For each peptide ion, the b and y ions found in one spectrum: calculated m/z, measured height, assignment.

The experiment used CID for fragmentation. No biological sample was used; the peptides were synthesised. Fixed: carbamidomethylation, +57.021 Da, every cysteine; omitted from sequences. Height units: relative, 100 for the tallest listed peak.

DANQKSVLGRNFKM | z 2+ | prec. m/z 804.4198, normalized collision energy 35
278.1533 [2] (y2+)
301.1143 [2] (b3+)
425.2217 [1] (y3+)
429.1729 [4] (b4+)
433.2393 [1] (y7++)
539.2646 [3] (y4+)
557.2678 [5] (b5+)
590.3370 [3] (y10++)
592.3126 [2] (b11++)
644.2998 [5] (b6+)
654.3663 [5] (y11++)
665.8467 [35] (b12++)
695.3657 [3] (y5+)
711.3878 [6] (y12++)
729.8942 [51] (b13++)
743.3682 [5] (b7+)
746.9063 [100] (y13++)
752.3872 [23] (y6+)
856.4523 [5] (b8+)
865.4713 [13] (y7+)
964.5397 [9] (y8+)
1051.5717 [30] (y9+)
1069.5748 [5] (b10+)
1179.6666 [8] (y10+)
1183.6178 [3] (b11+)
1330.6863 [9] (b12+)

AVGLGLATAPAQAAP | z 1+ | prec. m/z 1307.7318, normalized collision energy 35
554.2933 [33] (y6+)
582.3610 [4] (b7+)
625.3304 [9] (y7+)
683.4086 [4] (b8+)
726.3781 [6] (y8+)
754.4457 [20] (b9+)
797.4152 [4] (y9+)
851.4985 [4] (b10+)
922.5356 [6] (b11+)
967.5208 [6] (y11+)
1050.5942 [11] (b12+)
1121.6313 [39] (b13+)
1137.6262 [13] (y13+)
1192.6685 [100] (b14+)

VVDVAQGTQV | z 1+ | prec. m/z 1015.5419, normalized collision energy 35
314.1711 [3] (b3+)
413.2395 [4] (b4+)
484.2766 [6] (b5+)
532.2725 [32] (y5+)
603.3097 [27] (y6+)
612.3351 [32] (b6+)
669.3566 [18] (b7+)
702.3781 [6] (y7+)
770.4043 [46] (b8+)
817.4050 [11] (y8+)
898.4629 [100] (b9+)
916.4734 [3] (y9+)

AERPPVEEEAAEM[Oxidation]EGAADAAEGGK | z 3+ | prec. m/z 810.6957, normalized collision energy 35
261.1557 [11] (y3+)
357.1881 [6] (b3+)
390.1983 [13] (y4+)
461.2354 [15] (y5+)
519.2485 [4] (b9++)
532.2725 [17] (y6+)
554.7671 [7] (b10++)
561.7402 [9] (y12++)
590.2856 [20] (b11++)
626.2615 [7] (y13++)
647.2995 [52] (y7+)
650.3621 [4] (b6+)
654.8069 [30] (b12++)
661.7801 [9] (y14++)
697.2986 [7] (y15++)
718.3366 [61] (y8+)
728.3246 [43] (b13++)
761.8199 [6] (y16++)
779.4046 [9] (b7+)
789.3737 [39] (y9+)
792.8459 [100] (b14++)
821.3567 [13] (b15++)
846.3952 [72] (y10+)
856.8752 [67] (b16++)
890.8625 [2] (y18++)
892.3938 [70] (b17++)
908.4472 [6] (b8+)
949.9073 [24] (b18++)
975.4378 [31] (y11+)
985.4258 [26] (b19++)
1020.9444 [31] (b20++)
1037.4899 [15] (b9+)
1085.4657 [57] (b21++)
1108.5270 [17] (b10+)
1113.9764 [11] (b22++)
1122.4731 [19] (y12+)
1142.4872 [11] (b23++)
1179.5641 [13] (b11+)
1251.5157 [7] (y13+)
1308.6067 [9] (b12+)
1322.5529 [4] (y14+)